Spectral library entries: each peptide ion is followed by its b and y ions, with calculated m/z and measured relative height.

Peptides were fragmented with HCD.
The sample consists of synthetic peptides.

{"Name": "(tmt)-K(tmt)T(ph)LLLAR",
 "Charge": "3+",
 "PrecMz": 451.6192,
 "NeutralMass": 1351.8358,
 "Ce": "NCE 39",
 "x": [175.119,585.408,294.218,472.324,359.240,384.725,497.809,246.156,441.267,554.351,587.428],
 "rel": [100,38,34,28,20,14,13,11,10,6,3],
 "ion": ["y1","y5","b1^2","y4","y3","b2^2","b4^2","y2","b3^2","b5^2","b1"]}

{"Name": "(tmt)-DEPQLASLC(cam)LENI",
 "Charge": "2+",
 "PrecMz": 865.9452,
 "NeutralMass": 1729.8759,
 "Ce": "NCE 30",
 "x": [883.472,1083.588,970.504,812.435,699.351,1243.619,474.240,246.145,1485.746,1356.703,345.197,375.187,648.302,488.271,132.102],
 "rel": [100,67,46,45,42,37,30,29,28,18,13,10,9,6,5],
 "ion": ["b6","b8","b7","b5","b4","b9","b2","y2","b11","b10","b1","y3","y5","y4","y1"]}

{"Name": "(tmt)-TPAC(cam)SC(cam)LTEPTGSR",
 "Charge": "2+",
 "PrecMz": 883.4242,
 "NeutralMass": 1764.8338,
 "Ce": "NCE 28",
 "x": [331.218,517.273,718.319,1435.630,1249.575,175.119,747.363,659.338,1107.510,499.308,646.315,1019.485,319.172,746.370,860.447,906.401,1120.533,1267.541,262.151,634.274],
 "rel": [100,49,28,27,15,7,6,5,5,4,4,4,3,3,3,3,3,3,1,1],
 "ion": ["b1","y5","y13^2","y13","b9","y1","y7","b4","y10","b3","y6","b7","y3","b5","y8","b6","b8","y11","y2","y11^2"]}

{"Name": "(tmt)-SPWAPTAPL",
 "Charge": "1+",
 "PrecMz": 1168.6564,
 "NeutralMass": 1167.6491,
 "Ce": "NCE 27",
 "x": [671.371,940.509,600.334,852.461,498.292,869.472,317.202,569.329,229.155,300.192,768.424,1037.562],
 "rel": [100,64,19,15,14,14,11,5,4,2,2,1],
 "ion": ["b4","b7","b3","y8","y5","b6","b1","y6","y2","y3","b5","b8"]}

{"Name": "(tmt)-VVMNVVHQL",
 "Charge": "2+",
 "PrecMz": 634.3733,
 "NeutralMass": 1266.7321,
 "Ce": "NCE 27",
 "x": [568.826,504.797,871.527,397.219,772.459,260.160,1008.586,673.390,496.288,329.239,428.307,559.348,939.508,595.356],
 "rel": [100,72,68,45,25,13,13,9,6,4,2,2,2,1],
 "ion": ["b8^2","b7^2","b6","y3","b5","y2","b7","b4","y4","b1","b2","b3","y8","y5"]}

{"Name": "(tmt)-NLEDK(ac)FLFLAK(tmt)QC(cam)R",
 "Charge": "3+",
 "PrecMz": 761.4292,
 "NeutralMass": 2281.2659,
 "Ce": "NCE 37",
 "x": [701.367,871.472,791.460,1018.541,344.213,1151.656,891.503,1131.625,1054.584,175.119,1004.587,586.340,457.297,632.873,436.240,820.466,1264.740,576.331,848.974,910.540,509.774,335.150,463.208,913.495,502.797,446.255,566.316,706.408,970.037,1411.808,1278.693],
 "rel": [100,93,81,70,52,52,48,43,40,38,38,30,29,24,23,22,20,17,17,16,15,14,13,12,11,10,10,10,10,10,9],
 "ion": ["b4","b5","y10^2","b6","b1","y7","y5","b7","b13^2","y1","y6","b3","b2","y8^2","b5^2","y4","y8","y7^2","y11^2","b11^2","b6^2","y2","y3","y12^2","y6^2","y5^2","b7^2","y9^2","y13^2","y9","b8"]}

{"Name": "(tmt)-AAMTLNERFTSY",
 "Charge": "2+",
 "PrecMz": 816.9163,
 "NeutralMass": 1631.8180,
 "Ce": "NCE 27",
 "x": [558.805,1332.625,960.502,1261.588,1130.548,682.863,301.207,372.244,604.333,673.330,1029.500,831.460,503.285,717.417,916.416,632.339,182.081,269.113],
 "rel": [100,90,77,62,56,55,54,46,46,41,39,37,36,33,30,26,25,21],
 "ion": ["b8^2","y11","b7","y10","y9","b10^2","b1","b2","b4","y5","y8","b6","b3","b5","y7","b9^2","y1","y2"]}

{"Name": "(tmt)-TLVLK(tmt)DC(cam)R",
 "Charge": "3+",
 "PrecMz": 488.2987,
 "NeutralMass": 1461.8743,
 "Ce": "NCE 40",
 "x": [335.150,175.119,564.873,444.302,543.370,331.218,656.454,507.360,566.839,920.518,1019.587,450.177,510.297],
 "rel": [100,53,39,31,25,20,9,6,5,4,3,2,2],
 "ion": ["y2","y1","b6^2","b2","b3","b1","b4","b5^2","y7^2","y5","y6","y3","y6^2"]}

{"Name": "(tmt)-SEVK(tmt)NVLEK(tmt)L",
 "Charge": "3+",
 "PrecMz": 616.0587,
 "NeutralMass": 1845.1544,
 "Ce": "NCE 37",
 "x": [558.345,508.811,614.887,731.486,618.402,679.408,489.360,446.245,451.789,700.966,651.431,765.487,317.202,545.313,830.555,944.598,1016.614,1115.682,1357.809,1228.767,902.571],
 "rel": [100,98,73,67,64,61,60,55,42,40,32,27,24,22,21,16,5,5,5,4,3],
 "ion": ["b6^2","b5^2","b7^2","y4","y3","b8^2","y2","b2","b4^2","y8^2","y7^2","y9^2","b1","b3","y5","y6","b5","b6","b8","b7","b4"]}

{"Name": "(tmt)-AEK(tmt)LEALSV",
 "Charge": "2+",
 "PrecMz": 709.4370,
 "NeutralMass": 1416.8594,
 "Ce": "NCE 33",
 "x": [607.381,550.839,515.321,650.897,205.118,450.800,301.207,430.250,1029.635,988.624,1100.672,1117.667,118.086,318.202,787.508],
 "rel": [100,91,68,52,11,10,8,7,3,2,2,2,1,1,1],
 "ion": ["b7^2","b6^2","b5^2","b8^2","y2","b4^2","b1","b2","b5","y7","b6","y8","y1","y3","b3"]}

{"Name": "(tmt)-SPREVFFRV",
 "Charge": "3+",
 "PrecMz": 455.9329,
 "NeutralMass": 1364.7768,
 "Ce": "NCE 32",
 "x": [568.324,473.271,546.806,285.682,317.202,421.256,667.393,796.435,350.203,399.737,525.298,118.086,284.666,274.187],
 "rel": [100,73,59,53,47,38,36,30,24,24,19,13,10,7],
 "ion": ["y4","b6^2","b7^2","b3^2","b1","y3","y5","y6","b4^2","b5^2","y8^2","y1","y4^2","y2"]}